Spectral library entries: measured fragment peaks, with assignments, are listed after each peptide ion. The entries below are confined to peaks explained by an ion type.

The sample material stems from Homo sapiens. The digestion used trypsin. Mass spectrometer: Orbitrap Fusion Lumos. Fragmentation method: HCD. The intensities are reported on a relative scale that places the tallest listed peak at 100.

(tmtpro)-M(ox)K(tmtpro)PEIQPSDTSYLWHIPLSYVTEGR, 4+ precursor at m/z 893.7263
• 110.071 / 19 "imm(H)"
• 136.076 / 6 "imm(Y)"
• 159.092 / 14 "imm(W)"
• 223.155 / 5 "int(HI-CO)"
• 232.140 / 4 "y2"
• 251.150 / 3 "int(HI)"
• 296.150 / 2 "int(WH-CO)"
• 300.119 / 2 "int(PSD)"
• 324.146 / 3 "int(WH)"
• 437.229 / 3 "int(LWH)"
• 442.779 / 2 "b2^2"
• 555.828 / 3 "b4^2"
• 612.370 / 5 "b5^2"
• 676.399 / 21 "b6^2"
• 811.394 / 3 "y7"
• 813.427 / 3 "b15^3"
• 825.954 / 5 "b9^2"
• 851.121 / 2 "b16^3"
• 876.478 / 2 "b10^2"
• 910.989 / 8 "b11-H2O^2"
• 919.994 / 10 "b11^2"
• 924.478 / 3 "y8"
• 992.520 / 7 "b12-H2O^2"
• 1001.525 / 12 "b12^2"
• 1003.519 / 2 "y9-H2O"
• 1004.510 / 2 "y9-NH3"
• 1021.530 / 100 "y9"
• 1058.068 / 18 "b13^2"
• 1134.614 / 15 "y10"
• 1151.107 / 4 "b14^2"
• 1271.673 / 10 "y11"
• 1287.790 / 2 "b6-CH4SO"
• 1351.790 / 4 "b6"
• 1457.751 / 3 "y12"
• 1458.754 / 4 "y12 M+1"
Estimated probability: 99%

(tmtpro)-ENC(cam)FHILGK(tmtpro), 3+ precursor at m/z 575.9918
• 110.071 / 78 "imm(H)"
• 120.081 / 31 "imm(F)"
• 223.155 / 8 "int(HI-CO)"
• 251.150 / 4 "int(HI)"
• 257.139 / 5 "int(FH-CO)"
• 285.134 / 3 "int(FH)"
• 305.214 / 9 "whole tag"
• 434.257 / 11 "b1"
• 436.287 / 3 "y5^2"
• 451.320 / 23 "y1"
• 496.732 / 86 "b5^2"
• 508.341 / 65 "y2"
• 548.299 / 13 "b2"
• 553.275 / 12 "b6^2"
• 609.816 / 3 "b7^2"
• 621.425 / 99 "y3"
• 680.335 / 9 "a3"
• 708.331 / 55 "b3"
• 734.510 / 34 "y4"
• 827.404 / 27 "a4"
• 855.399 / 100 "b4"
• 871.568 / 10 "y5"
• 964.462 / 6 "a5"
• 992.458 / 15 "b5"
• 1105.541 / 4 "b6"
• 1218.627 / 3 "b7"
Estimated probability: 99%

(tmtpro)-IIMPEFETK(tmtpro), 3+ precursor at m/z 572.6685
• 120.081 / 66 "imm(F)"
• 199.107 / 21 "int(PE-CO)"
• 227.102 / 30 "int(PE)"
• 249.123 / 10 "int(EF-CO)"
• 267.681 / 3 "y2-H2O^2"
• 276.687 / 3 "y2^2"
• 277.118 / 8 "int(EF)"
• 305.214 / 15 "whole tag"
• 358.142 / 3 "int(MPE)"
• 374.170 / 8 "int(PEF)"
• 390.303 / 12 "a1"
• 405.738 / 3 "y4-H2O^2"
• 418.298 / 49 "b1"
• 451.320 / 65 "y1"
• 503.213 / 3 "int(PEFE)"
• 503.386 / 2 "a2"
• 518.786 / 4 "y6-H2O^2"
• 527.791 / 3 "y6^2"
• 531.382 / 88 "b2"
• 534.356 / 3 "y2-H2O"
• 552.367 / 57 "y2"
• 634.427 / 7 "a3"
• 662.423 / 100 "b3"
• 663.397 / 8 "y3-H2O"
• 681.410 / 24 "y3"
• 810.467 / 8 "y4-H2O"
• 828.478 / 19 "y4"
• 860.524 / 5 "a5"
• 888.518 / 41 "b5"
• 939.510 / 5 "y5-H2O"
• 957.521 / 5 "y5"
• 1035.585 / 3 "b6"
• 1036.566 / 3 "y6-H2O"
• 1054.573 / 3 "y6"
Estimated probability: 99%

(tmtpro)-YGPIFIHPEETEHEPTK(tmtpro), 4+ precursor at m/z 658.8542
• 110.071 / 80 "imm(H)"
• 120.081 / 21 "imm(F)"
• 199.107 / 6 "int(PT)"
• 227.102 / 5 "int(PE)"
• 267.108 / 7 "int(EH)"
• 305.214 / 5 "whole tag"
• 325.214 / 24 "y3^2"
• 356.144 / 7 "int(PEE)"
• 451.320 / 41 "y1"
• 468.277 / 9 "b1"
• 525.299 / 23 "b2"
• 552.367 / 32 "y2"
• 566.827 / 9 "b7^2"
• 586.234 / 8 "int(PEETE)"
• 618.983 / 6 "b13^3"
• 619.317 / 10 "b13^3 M+1"
• 631.409 / 4 "y3-H2O"
• 649.420 / 100 "y3"
• 707.441 / 7 "a4"
• 723.293 / 17 "int(PEETEH)"
• 735.436 / 40 "b4"
• 741.874 / 6 "y10-H2O^2"
• 744.396 / 7 "b10^2"
• 744.897 / 9 "b10^2 M+1"
• 750.878 / 21 "y10^2"
• 760.452 / 5 "y4-H2O"
• 778.462 / 9 "y4"
• 785.914 / 9 "b11-H2O^2"
• 794.919 / 5 "b11^2"
• 810.402 / 5 "y11-H2O^2"
• 819.408 / 5 "y11^2"
• 850.435 / 11 "b12-H2O^2"
• 850.937 / 13 "b12-H2O^2 M+1"
• 854.509 / 8 "a5"
• 859.441 / 40 "b12^2"
• 882.503 / 45 "b5"
• 967.592 / 4 "a6"
• 995.588 / 43 "b6"
• 1104.651 / 4 "a7"
• 1132.646 / 17 "b7"
Estimated probability: 99%